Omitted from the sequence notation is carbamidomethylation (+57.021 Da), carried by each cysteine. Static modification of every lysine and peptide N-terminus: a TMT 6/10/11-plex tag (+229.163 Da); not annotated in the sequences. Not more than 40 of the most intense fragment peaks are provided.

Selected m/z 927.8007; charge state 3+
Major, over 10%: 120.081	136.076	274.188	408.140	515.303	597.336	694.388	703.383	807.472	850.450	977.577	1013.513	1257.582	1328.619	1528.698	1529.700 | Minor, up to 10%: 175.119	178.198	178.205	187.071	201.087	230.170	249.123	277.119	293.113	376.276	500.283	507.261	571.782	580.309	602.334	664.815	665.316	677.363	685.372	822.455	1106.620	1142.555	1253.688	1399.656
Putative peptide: IGDSTFYEDAAEFEGLLPPPEVR (99%)
Modifications: only the fixed ones | Chemical formula: C124[13C]4H190N27[15N]O41 | Calculated mass: 2780.3748 Da | Mass error: +2.0 ppm | Matched intensity: 91% | Source protein: Sulfate anion transporter 1 (Slc26a1, P58735) | Position in protein: 521-543 | Species: Mus musculus
Marked peaks: 694.39 [y6], 850.45 [b6], 1257.58 [b9], 703.38 [b5], 1013.51 [b7], 136.08 [imm(Y)], 120.08 [imm(F)], 408.14 [int YED], 1328.62 [b10], 807.47 [y7], 274.19 [y2], 977.58 [y9], 1529.70 [b12 iso1], 597.34 [y5], 1528.70 [b12], 515.30 [b3], 1399.66 [b11], 277.12 [int EF], 1142.56 [b8], 500.28 [y4], 677.36 [y6-NH3], 685.37 [b5-H2O], 580.31 [y5-NH3], 249.12 [int TF], 175.12 [y1], 822.46 [a6], 1253.69 [y11], 1106.62 [y10], 602.33 [b4], 201.09 [int AE], 230.17 [tag ion], 293.11 [int YE], 187.07 [int DA]

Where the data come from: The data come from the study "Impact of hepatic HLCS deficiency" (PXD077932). The analysed material came from Mus musculus. enzyme=trypsin. Spectra from Orbitrap Fusion Lumos, fragmentation method HCD.